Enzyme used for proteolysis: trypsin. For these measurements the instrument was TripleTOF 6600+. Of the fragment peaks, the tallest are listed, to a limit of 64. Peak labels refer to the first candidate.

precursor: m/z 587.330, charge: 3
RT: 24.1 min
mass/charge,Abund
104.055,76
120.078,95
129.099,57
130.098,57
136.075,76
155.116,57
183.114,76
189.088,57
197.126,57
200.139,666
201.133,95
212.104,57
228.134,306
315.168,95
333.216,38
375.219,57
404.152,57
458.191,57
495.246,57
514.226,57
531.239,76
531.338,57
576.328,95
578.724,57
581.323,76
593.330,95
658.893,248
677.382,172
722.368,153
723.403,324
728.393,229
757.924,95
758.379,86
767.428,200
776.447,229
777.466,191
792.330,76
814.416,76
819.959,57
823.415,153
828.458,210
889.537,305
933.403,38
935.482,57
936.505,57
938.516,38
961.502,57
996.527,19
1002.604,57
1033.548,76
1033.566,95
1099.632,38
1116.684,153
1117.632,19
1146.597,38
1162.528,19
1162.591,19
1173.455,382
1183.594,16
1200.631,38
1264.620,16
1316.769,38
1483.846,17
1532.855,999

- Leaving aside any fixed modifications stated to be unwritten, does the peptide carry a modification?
  No modifications to list.

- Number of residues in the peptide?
  Length: 16 residues.

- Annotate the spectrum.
  333.216 = y3, 576.328 = y5, 677.382 = y6, 776.447 = y7, 889.537 = y8, 1002.604 = y9, 1116.684 = y10, 1316.769 = y12, 658.893 = y12++, 723.403 = y13++, 1532.855 = y14, 228.134 = b2, 315.168 = b3, 531.239 = b5, 758.379 = b7, 1099.632 = y10-NH3, 757.924 = y14-H2O++, 200.139 = a2, 581.323 = precursor-H2O+++

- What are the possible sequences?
  NLSESLNIIVTKDSVK
Confidence: 99%
Probably mixed in: IRESIEPLTEAFVEK (3+, m/z 587.65): 593.330 = y5, 722.368 = y6, 728.393 = b6, 823.415 = y7, 936.505 = y8